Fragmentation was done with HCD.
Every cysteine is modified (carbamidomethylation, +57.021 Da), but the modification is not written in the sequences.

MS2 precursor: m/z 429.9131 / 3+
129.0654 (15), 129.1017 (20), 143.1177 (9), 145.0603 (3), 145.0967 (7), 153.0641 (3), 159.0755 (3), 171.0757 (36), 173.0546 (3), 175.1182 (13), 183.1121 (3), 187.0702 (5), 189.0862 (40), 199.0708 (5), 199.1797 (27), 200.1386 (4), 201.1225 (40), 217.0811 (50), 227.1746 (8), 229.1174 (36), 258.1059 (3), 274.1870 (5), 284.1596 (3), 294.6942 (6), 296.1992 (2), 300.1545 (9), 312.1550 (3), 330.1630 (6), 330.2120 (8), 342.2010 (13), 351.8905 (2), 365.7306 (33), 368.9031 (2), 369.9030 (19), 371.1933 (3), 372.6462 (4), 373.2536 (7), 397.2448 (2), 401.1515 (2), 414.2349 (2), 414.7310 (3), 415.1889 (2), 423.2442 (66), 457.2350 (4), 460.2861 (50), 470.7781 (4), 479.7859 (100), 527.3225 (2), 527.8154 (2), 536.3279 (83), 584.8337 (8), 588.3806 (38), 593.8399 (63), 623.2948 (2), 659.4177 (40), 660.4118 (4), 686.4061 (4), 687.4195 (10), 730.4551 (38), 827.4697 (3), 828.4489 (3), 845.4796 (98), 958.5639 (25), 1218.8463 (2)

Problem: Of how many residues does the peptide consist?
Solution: Length: 12 residues.

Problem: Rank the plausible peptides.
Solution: TDLLDAAKSVVR
Match probability: 0.99

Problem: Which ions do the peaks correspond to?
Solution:
m/z 479.79: y9^2+
m/z 845.48: y8
m/z 536.33: y10^2+
m/z 423.24: y8^2+
m/z 593.84: y11^2+
m/z 217.08: b2
m/z 460.29: y4
m/z 189.09: a2
m/z 201.12: DL-CO internal
m/z 659.42: y6
m/z 730.46: y7
m/z 588.38: y5
m/z 229.12: DL internal
m/z 365.73: y7^2+
m/z 199.18: LL-CO internal
m/z 958.56: y9
m/z 342.20: DLL internal
m/z 175.12: y1
m/z 300.15: LDA internal
m/z 227.17: LL internal
m/z 330.21: y6^2+
m/z 584.83: y11-H2O^2+
m/z 373.25: y3
m/z 294.69: y5^2+
m/z 330.16: b3
m/z 187.07: DA internal
m/z 199.07: b2-H2O
m/z 274.19: y2
m/z 470.78: y9-H2O^2+
m/z 200.14: AK internal
m/z 312.16: b3-H2O
m/z 371.19: LDAA internal
m/z 258.11: DAA internal
m/z 827.47: y8-H2O
m/z 828.45: b8
m/z 159.08: DA-CO internal
m/z 414.23: y8-H2O^2+
m/z 527.32: y10-H2O^2+
m/z 527.82: y10-NH3^2+

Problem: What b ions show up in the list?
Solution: b2, b3 and b8.

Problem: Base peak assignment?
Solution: The signal at m/z 479.7859 is annotated y9^2+: the last 9 residues (LDAAKSVVR), charge 2+.

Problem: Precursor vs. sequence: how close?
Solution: The m/z should be 429.9137 in theory, so the error is -1.5 ppm.